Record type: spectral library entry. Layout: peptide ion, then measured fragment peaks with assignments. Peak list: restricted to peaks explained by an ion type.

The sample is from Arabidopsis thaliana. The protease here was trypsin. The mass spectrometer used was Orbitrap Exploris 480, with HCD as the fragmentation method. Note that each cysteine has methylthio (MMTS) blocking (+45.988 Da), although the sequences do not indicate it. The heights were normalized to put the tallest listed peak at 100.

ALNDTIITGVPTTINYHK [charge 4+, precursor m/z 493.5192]
• 129.103 — 32 y1-H2O,
• 130.087 — 13 y1-NH3,
• 147.113 — 25 y1,
• 157.134 — 45 a2,
• 159.077 — 21 int. TG,
• 171.113 — 18 int. PT-CO,
• 185.129 — 16 b2,
• 187.145 — 11 int. TI-CO,
• 199.108 — 15 int. PT,
• 215.140 — 11 int. TI,
• 230.078 — 12 int. ND,
• 254.150 — 19 int. GVP,
• 284.173 — 15 y2,
• 313.115 — 16 int. NDT-H2O,
• 331.126 — 10 int. NDT,
• 414.201 — 11 b4,
• 487.259 — 100 y8 2+,
• 497.236 — 23 b5-H2O,
• 515.247 — 29 b5,
• 561.280 — 16 y4,
• 610.322 — 13 b6-H2O,
• 674.363 — 11 y5,
• 724.389 — 78 b7-NH3,
• 775.409 — 30 y6,
• 876.459 — 23 y7,
• 973.511 — 81 y8
Confidence: very strong, 99%